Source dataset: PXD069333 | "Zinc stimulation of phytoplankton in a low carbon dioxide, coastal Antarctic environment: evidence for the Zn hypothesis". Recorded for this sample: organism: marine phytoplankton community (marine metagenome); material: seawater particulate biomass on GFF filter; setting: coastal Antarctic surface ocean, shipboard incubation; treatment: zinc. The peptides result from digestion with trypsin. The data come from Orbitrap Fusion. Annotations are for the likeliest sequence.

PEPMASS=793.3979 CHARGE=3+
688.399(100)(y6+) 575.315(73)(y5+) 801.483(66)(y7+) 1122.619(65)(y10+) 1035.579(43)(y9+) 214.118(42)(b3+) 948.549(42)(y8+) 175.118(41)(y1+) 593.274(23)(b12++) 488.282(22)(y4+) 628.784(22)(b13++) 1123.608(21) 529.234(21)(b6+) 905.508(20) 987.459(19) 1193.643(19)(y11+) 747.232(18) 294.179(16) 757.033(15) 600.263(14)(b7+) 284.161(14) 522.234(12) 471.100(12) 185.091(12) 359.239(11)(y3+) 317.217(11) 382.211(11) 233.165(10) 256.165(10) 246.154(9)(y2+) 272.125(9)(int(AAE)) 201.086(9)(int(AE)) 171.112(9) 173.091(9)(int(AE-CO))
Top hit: AAAEDAAKEEAQASSFILSELAR
Probability correct: 99%
Elemental formula: C101H164N28O38
Precursor error: -1.8 ppm
Precursor neutral mass: 2377.172 Da